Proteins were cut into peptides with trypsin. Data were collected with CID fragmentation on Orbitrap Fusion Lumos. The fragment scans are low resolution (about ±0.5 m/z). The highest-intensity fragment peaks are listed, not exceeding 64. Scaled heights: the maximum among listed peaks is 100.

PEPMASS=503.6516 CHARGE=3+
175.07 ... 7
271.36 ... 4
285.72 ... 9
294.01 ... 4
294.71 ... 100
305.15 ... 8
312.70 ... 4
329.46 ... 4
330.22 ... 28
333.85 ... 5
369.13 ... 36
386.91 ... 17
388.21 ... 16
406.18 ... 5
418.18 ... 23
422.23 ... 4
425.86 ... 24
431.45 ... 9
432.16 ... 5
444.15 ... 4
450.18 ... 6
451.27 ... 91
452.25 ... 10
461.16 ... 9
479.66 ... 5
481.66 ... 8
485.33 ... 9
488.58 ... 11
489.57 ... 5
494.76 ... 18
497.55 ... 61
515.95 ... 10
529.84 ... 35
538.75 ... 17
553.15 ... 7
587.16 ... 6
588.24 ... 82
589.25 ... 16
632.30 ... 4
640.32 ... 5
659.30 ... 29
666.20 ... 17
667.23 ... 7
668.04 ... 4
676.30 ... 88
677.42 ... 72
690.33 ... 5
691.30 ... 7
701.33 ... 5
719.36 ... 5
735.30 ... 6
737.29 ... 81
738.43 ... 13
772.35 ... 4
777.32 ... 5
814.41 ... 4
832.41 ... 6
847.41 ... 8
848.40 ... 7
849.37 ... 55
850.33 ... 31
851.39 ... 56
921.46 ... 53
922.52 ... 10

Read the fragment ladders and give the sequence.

From precursor m/z 503.6516 and charge 3+, the neutral mass comes to 1507.933 Da.

y series, read from the C-terminus, beginning at water plus a proton (19.018):
y1 451.27: +432.25 = K(+304.21)
y2 588.24: +136.97 = H
y3 659.30: +71.06 = A
y4 772.35: +113.05 = L/I
Subtracting the last y ion from MH+: 736.59 = maybe K(+304.21), after taking off the terminal +304.21

We read the b series from the N-terminus, starting from a proton (1.007):
b1 406.18: +405.17 = T with the terminal +304.21
b2 553.15: +146.97 = F
b3 666.20: +113.05 = L/I
b4 737.29: +71.09 = A
b6 921.46: +184.17 = perhaps A + L/I, or P + S (order unknown)
Last b ion to MH+ minus water: 569.47 = perhaps H + K(+304.21) (order unknown)

Peptide: (+304.21)-TFLALAHK(+304.21) | calculated mass: 1507.937 Da. These steps cannot tell L from I.

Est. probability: 99%
Ions assigned:
451.27  y1
588.24  y2
294.71  y2^2+
659.30  y3
330.22  y3^2+
772.35  y4
386.91  y4^2+
422.23  y5^2+
406.18  b1
553.15  b2
666.20  b3
737.29  b4
369.13  b4^2+
425.86  b5^2+
921.46  b6
461.16  b6^2+
529.84  b7^2+
719.36  b4-H2O
832.41  b5-H2O
497.55  precursor-H2O^3+
452.25  y1 M+1
589.25  y2 M+1
667.23  b3 M+1
738.43  b4 M+1
922.52  b6 M+1